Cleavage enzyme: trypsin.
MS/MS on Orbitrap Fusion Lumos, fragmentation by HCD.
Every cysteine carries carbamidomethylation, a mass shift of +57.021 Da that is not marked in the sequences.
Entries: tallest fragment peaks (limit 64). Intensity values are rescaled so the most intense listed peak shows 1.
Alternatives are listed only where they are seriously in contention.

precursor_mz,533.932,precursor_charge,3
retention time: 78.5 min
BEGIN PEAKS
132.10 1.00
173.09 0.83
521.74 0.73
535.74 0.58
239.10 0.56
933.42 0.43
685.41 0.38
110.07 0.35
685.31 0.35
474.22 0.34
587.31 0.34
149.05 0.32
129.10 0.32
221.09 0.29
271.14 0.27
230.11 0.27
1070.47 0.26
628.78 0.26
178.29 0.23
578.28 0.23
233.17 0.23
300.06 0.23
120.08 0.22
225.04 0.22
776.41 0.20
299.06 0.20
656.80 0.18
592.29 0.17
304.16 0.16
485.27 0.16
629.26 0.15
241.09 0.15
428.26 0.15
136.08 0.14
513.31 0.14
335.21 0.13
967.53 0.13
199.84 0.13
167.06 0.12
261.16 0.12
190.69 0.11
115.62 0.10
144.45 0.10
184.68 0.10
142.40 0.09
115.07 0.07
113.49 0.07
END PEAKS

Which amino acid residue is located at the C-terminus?
Leucine or isoleucine, i.e. L/I.

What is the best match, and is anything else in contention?
IFQHEYDHLEGVL - 99%

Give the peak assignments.
110.07 immonium H, 120.08 immonium F, 132.10 y1, 136.08 immonium Y, 233.17 a2, 261.16 b2, 535.74 b8²⁺, 592.29 b9²⁺, 656.80 b10²⁺, 685.31 b11²⁺, 933.42 b7, 1070.47 b8

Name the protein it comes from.
Peptide deformylase 1B, chloroplastic/mitochondrial (PDF1B, Q9FUZ2), residues 210 to 222; it is shared, with other genes numbering 2.